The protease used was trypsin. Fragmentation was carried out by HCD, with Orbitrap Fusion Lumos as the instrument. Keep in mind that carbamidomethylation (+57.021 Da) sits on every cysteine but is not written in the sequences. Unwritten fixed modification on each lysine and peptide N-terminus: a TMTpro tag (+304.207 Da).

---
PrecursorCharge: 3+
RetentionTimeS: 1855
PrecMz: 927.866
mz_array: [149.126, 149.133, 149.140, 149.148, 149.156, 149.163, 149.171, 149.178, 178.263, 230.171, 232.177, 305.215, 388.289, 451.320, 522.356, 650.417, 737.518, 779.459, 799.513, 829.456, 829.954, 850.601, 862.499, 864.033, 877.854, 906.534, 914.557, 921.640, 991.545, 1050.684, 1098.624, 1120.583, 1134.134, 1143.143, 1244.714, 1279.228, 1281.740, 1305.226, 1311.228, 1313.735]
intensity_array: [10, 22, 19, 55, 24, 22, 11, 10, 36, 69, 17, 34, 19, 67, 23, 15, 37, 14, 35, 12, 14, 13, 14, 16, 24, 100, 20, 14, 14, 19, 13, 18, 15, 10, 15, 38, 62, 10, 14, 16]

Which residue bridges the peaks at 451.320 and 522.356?
The interval measures 71.036 and matches alanine (A), residue mass 71.037.

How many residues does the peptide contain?
A total of 13 residues.

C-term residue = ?
Lysine, written K.

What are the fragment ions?
intact tag (305.215), y1+ (451.320), y2+ (522.356), y3+ (650.417), b1+ (737.518), y4+ (779.459), b6++ (799.513), b2+ (850.601), y5-CH4SO+ (862.499), b7++ (864.033), precursor-CH4SO+++ (906.534), b3+ (921.640), y6-CH4SO+ (991.545), b4+ (1050.684), y7-CH4SO+ (1120.583)

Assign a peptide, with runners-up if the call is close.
{"KLAEKDEEM[Oxidation]EQAK": "secure, 99%"}

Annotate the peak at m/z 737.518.
m/z 737.518, ion b1+, the first residue (K), charge 1+.

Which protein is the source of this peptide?
Myosin-6 (Myh6, Q02566), residues 1577 to 1589; it is shared, with other genes numbering 1.